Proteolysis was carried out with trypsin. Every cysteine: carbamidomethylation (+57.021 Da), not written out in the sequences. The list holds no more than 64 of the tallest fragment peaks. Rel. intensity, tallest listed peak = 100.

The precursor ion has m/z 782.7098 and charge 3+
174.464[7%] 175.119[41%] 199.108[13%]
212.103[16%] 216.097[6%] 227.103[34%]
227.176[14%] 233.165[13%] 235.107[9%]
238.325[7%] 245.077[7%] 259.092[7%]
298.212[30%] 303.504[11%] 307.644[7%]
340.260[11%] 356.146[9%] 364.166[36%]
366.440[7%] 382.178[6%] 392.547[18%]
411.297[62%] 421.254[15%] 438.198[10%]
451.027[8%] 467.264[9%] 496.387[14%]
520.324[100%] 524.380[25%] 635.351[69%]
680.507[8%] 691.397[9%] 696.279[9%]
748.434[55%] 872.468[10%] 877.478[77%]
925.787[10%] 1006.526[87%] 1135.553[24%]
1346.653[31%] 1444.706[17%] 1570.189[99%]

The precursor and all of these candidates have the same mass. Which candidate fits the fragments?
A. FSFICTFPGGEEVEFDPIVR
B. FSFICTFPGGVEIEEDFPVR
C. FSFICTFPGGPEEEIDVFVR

The peptide is FSFICTFPGGPEEEIDVFVR (C). How many b and y ions does each candidate match? 4 for A, 4 for B and 11 for C.

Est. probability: 99%
Annotation:
m/z 175.12: y1
m/z 199.11: int(PE-CO)
m/z 212.10: int(PGG)
m/z 227.10: int(PE)
m/z 235.11: b2
m/z 259.09: int(EE)
m/z 356.15: int(PEE)
m/z 364.17: b3-H2O
m/z 382.18: b3
m/z 421.25: y3
m/z 438.20: int(PGGPE)
m/z 520.32: y4
m/z 635.35: y5
m/z 748.43: y6
m/z 877.48: y7
m/z 1006.53: y8
m/z 1135.55: y9
m/z 1346.65: y12